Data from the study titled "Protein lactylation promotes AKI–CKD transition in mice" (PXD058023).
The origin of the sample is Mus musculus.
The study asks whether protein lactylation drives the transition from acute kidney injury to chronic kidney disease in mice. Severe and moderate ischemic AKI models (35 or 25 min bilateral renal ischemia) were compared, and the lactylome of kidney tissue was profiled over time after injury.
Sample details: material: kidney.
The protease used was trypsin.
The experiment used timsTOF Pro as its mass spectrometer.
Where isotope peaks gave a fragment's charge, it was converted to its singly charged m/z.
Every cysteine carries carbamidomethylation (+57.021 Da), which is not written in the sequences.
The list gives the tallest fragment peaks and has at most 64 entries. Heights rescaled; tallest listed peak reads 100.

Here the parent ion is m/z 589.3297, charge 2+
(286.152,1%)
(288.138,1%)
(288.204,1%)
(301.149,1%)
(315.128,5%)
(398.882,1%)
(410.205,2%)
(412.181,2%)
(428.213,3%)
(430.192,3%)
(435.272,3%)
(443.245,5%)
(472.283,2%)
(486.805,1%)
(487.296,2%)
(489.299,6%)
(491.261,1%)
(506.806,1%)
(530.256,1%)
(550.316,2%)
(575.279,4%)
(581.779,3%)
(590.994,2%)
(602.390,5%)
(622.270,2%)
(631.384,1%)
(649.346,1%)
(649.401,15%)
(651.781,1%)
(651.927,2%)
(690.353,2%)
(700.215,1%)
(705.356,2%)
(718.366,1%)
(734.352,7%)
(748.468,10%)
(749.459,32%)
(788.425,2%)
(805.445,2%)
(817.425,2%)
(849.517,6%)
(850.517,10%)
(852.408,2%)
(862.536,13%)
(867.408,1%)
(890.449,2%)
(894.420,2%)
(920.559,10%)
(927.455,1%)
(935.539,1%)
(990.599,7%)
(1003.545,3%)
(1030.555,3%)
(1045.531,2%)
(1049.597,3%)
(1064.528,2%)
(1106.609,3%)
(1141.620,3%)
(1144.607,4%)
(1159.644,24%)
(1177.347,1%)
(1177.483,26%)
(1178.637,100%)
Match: AGEATVK[hydroxyisobutyryl]FLR
How sure: 90%
Molecular formula: C53H88N14O16 | Monoisotopic mass: 1176.6503 Da | Precursor error: -4.6 ppm | Order not shown by the fragments: none
Peak assignments:
m/z 288.204: y2
m/z 412.181: b5-H2O
m/z 430.192: b5
m/z 435.272: y3
m/z 649.401: y4
m/z 748.468: y5
m/z 849.517: y6
m/z 890.449: b8
m/z 920.559: y7
m/z 1003.545: b9
m/z 1049.597: y8
m/z 1106.609: y9